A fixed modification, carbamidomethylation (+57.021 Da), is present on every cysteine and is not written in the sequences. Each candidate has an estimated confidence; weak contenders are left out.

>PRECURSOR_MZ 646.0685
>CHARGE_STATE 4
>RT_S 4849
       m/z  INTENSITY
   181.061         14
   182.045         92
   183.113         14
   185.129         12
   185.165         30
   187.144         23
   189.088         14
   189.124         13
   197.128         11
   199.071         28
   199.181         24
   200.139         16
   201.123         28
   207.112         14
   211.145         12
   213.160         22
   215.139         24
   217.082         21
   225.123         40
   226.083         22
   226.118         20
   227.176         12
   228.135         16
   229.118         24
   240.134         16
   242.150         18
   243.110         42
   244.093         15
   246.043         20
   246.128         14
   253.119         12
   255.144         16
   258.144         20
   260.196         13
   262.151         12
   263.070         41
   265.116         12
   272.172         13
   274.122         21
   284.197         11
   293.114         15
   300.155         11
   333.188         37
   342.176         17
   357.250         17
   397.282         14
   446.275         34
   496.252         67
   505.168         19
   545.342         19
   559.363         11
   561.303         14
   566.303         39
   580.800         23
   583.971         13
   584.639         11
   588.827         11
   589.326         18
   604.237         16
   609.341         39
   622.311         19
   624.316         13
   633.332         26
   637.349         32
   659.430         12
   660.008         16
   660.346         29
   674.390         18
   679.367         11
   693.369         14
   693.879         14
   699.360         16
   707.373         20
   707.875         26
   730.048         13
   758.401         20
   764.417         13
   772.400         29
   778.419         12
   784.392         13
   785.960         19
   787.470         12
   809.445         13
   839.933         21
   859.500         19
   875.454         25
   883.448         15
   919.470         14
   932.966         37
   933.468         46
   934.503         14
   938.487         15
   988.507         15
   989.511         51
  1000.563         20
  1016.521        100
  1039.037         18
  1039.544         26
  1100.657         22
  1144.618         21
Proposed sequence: DM(ox)NQVLDAYENKKPFYLYTGR
ID confidence: secure
Cleavages seen: 15 of 20 | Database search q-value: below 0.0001 | Source protein: Tryptophan--tRNA ligase, cytoplasmic (WARS1, P23381) | Protein's organism: Homo sapiens | Observed mass: 2580.245 Da | Order not shown by the fragments: D1-M2, N3-Q4, N11-K12, T19-R21
Assigned peaks:
y3	333.188
y4	496.252
y5	609.341
y6	772.400
y7	919.470
y8	1016.521
y9	1144.618
y11++	693.879
y12++	758.401
y13++	839.933
y14++	875.454
y14+++	583.971
y15++	932.966
y15+++	622.311
y16++	989.511
y16+++	660.008
y17++	1039.037
b2	263.070
b4	505.168
b5	604.237
b2-CH4SO	199.071
int(LDA)	300.155
int(NQV)	342.176
y16+++ isotope	660.346
y15++ isotope	933.468
y17++ isotope	1039.544

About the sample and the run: Organism of origin: Homo sapiens. Proteins were cut into peptides with trypsin. Acquisition details: instrument Q Exactive Plus, fragmentation HCD.